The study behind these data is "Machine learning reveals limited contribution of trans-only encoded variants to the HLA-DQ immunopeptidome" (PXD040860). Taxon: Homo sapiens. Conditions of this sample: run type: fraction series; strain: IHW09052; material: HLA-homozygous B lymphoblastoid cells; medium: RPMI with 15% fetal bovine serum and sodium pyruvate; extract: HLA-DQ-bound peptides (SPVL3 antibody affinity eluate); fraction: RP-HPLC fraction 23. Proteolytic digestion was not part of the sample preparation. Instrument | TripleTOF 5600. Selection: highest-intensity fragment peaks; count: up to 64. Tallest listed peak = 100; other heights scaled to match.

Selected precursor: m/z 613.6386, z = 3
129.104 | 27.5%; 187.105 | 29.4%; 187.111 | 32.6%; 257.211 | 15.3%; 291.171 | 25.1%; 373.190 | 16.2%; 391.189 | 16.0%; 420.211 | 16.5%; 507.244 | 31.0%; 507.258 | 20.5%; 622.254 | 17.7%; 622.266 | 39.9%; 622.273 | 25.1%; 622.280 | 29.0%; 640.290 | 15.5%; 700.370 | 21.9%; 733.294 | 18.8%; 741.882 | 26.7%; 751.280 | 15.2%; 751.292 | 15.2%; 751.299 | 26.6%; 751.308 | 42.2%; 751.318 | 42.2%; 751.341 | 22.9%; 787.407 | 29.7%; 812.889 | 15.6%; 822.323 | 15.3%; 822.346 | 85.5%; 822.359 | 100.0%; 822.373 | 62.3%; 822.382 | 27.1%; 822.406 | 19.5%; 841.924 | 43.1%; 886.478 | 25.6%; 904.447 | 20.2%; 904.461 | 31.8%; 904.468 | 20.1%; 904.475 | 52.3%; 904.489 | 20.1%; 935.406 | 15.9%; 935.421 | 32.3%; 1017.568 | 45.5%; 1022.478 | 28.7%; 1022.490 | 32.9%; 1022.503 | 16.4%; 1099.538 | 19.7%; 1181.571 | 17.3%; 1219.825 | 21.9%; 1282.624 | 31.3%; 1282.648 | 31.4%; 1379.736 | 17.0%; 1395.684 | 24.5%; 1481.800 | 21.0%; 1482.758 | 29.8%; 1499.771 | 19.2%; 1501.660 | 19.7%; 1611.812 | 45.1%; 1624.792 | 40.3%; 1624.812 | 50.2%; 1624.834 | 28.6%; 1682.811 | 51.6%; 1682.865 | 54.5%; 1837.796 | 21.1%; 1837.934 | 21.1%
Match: DVFDKLSVIAEDSESGK
Estimated confidence: confident
PTMs: none
Elemental formula: C79H127N19O31
Error: -0.3 ppm
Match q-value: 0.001
Protein match: Interleukin-10 receptor subunit beta (IL10RB, Q08334)
Protein's organism: Homo sapiens
Observed mass: 1837.894 Da
Order not shown by the fragments: D1-V2, F3-V8, S15-K17
Identified fragments: 129.10 y1-H2O; 187.11 a2; 291.17 y3; 420.21 y4; 507.24 y5; 622.27 y6; 700.37 b6-H2O; 733.29 y7-H2O; 751.31 y7; 787.41 b7-H2O; 822.35 y8; 886.48 b8-H2O; 904.48 b8; 935.42 y9; 1017.57 b9; 1624.81 y15